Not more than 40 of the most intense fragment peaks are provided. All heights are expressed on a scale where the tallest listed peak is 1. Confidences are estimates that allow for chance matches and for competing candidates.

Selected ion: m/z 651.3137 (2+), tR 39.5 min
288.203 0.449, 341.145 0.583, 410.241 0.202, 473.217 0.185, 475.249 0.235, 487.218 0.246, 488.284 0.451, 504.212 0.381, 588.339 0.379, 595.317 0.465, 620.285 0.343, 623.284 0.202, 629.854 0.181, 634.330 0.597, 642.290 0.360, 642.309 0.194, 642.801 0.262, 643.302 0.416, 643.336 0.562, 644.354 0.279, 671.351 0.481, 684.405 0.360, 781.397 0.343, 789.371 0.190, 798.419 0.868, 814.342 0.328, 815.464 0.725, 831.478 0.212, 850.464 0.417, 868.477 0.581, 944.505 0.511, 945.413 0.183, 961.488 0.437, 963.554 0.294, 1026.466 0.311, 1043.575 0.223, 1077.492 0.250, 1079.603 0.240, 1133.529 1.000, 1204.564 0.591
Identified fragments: 488.28 is y4 | 798.42 is y6 +FY | 961.49 is y7 +Y | 1133.53 is y9 +GD | 1204.56 is y10 +A | 341.15 is b4 | 504.21 is b5 +Y | 814.34 is b7 +FY | 634.33 is y5-NH3 | 781.40 is y6-NH3 | 642.31 is p-H2O++ | 642.80 is p-NH3++
Candidates:
1. PAGDYFYNQVK [confident]
Molecular formula: C61H84N14O18; Theoretical neutral mass: 1300.6088 Da; Intensity explained: 39%; Bonds covered: 5 of 10; Neutral mass: 1300.613 Da

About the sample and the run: organism=Adineta vaga. Conditions of this sample: material: whole animal soluble protein extract. For digestion, trypsin was used. The measurements were made on timsTOF Pro.